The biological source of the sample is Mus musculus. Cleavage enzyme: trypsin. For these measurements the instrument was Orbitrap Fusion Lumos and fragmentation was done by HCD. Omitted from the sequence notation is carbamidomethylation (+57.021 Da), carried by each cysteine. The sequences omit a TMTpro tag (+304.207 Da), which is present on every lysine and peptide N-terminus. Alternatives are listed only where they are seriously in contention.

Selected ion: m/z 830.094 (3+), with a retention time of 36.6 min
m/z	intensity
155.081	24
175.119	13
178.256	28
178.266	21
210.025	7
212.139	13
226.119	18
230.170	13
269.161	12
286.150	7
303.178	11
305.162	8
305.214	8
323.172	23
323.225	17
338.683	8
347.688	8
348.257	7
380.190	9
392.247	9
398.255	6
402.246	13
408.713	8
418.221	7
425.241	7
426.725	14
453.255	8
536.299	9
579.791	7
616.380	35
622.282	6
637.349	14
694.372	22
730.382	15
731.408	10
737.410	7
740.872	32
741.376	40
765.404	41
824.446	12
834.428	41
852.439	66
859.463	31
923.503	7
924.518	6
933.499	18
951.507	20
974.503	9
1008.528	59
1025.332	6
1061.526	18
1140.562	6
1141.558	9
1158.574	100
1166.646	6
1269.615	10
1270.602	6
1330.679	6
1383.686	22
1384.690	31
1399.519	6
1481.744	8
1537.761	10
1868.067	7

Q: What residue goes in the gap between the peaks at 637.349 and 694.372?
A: The peaks are 57.023 apart, matching glycine (G) with residue mass 57.021.

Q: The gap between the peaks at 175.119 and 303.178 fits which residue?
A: The residue mass of glutamine (Q) is 128.059, which matches the gap of 128.059.

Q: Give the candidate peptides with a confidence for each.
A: SSGTGASVGPPQPSDQDTLVQR (99%)

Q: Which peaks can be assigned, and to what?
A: 175.119 -> y1 | 303.178 -> y2 | 402.246 -> y3 | 616.380 -> y5 | 731.408 -> y6 | 859.463 -> y7 | 1061.526 -> y9 | 1158.574 -> y10 | 579.791 -> y10^2+ | 1383.686 -> y12 | 740.872 -> y13^2+ | 1537.761 -> y14 | 392.247 -> b1 | 536.299 -> b3 | 637.349 -> b4 | 694.372 -> b5 | 765.404 -> b6 | 852.439 -> b7 | 951.507 -> b8 | 1008.528 -> b9 | 286.150 -> y2-17 | 1140.562 -> y10-18 | 1141.558 -> y10-17 | 1269.615 -> y11-17 | 834.428 -> b7-18 | 933.499 -> b8-18 | 737.410 -> a6 | 824.446 -> a7 | 155.081 -> GP internal | 226.119 -> PQ internal | 323.172 -> PPQ internal | 380.190 -> GPPQ internal | 622.282 -> PPQPSD internal | 305.214 -> cleaved tag | 741.376 -> y13^2+ iso1 | 1384.690 -> y12 iso1

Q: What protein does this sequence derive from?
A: PDZ and LIM domain protein 5 (Pdlim5, Q8CI51), residues 381 to 402.

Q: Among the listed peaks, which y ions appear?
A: y1, y2, y3, y5, y6, y7, y9, y10, y12, y13 and y14.

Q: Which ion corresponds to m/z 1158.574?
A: The ion y10 gives the peak at m/z 1158.574; it corresponds to the last 10 residues (PSDQDTLVQR), charge 1+.